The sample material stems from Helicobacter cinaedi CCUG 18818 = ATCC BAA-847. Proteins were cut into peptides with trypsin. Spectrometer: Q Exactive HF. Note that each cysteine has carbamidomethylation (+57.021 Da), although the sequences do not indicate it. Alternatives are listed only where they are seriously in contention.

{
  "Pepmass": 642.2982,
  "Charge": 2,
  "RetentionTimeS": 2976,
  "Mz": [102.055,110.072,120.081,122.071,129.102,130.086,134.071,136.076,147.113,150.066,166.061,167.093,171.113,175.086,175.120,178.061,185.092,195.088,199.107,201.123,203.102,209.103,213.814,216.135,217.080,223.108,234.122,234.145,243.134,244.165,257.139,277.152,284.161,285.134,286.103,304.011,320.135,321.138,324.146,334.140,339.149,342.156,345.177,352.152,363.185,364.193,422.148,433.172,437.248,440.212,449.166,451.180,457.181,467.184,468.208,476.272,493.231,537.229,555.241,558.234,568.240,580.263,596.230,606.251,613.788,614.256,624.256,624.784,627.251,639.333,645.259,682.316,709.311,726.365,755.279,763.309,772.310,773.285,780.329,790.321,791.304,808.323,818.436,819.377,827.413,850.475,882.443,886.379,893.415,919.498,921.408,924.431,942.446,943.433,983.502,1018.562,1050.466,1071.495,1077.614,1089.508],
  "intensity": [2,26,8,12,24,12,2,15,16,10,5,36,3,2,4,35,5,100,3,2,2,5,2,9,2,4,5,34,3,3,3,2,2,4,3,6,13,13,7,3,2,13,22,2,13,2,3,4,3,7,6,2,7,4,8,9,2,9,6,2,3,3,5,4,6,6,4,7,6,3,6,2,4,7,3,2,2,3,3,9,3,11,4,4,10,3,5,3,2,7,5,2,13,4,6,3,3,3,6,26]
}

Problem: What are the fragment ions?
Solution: y1 +K at 147.113, y2 +S at 234.145, y3 +E at 363.185, y4 +I at 476.272, y5 +Y at 639.333, y6 +S at 726.365, y7 +T at 827.413, y8 +D at 942.446, y9 +F at 1089.508, y10(2+) +H at 613.788, b2 +GH at 195.088, b3 +F at 342.156, b4 +D at 457.181, b5 +T at 558.234, b6 +S at 645.259, b7 +Y at 808.323, b8 +I at 921.408, y1-18 at 129.102, y1-17 at 130.086, y2-18 at 216.135, y3-18 at 345.177, y8-18 at 924.431, y9-18 at 1071.495, b3-18 at 324.146, b6-18 at 627.251, b7-18 at 790.321, a2 at 167.093, a7 at 780.329, a8 at 893.415, internal DT at 217.080, internal IE at 243.134, internal HF-28 at 257.139, internal YI at 277.152, internal HF at 285.134, internal TSY-18 at 334.140, internal TSY at 352.152, internal FDTS at 451.180, internal SYIE at 493.231, E immonium at 102.055, H immonium at 110.072, F immonium at 120.081, Y immonium at 136.076

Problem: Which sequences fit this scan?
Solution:
  GHFDTSYIESK [0.99]

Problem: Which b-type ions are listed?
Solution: b2, b3, b4, b5, b6, b7 and b8.

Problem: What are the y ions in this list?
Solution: y1, y2, y3, y4, y5, y6, y7, y8, y9 and y10.

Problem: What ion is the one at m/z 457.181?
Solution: Ion b4 is the peak at m/z 457.181: the first 4 residues (GHFD), charge 1+.

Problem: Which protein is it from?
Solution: Biotin carboxylase (HCBAA847_1014, A0AAI8MIS0), residues 434 to 444; number of other genes with the same peptide: 1.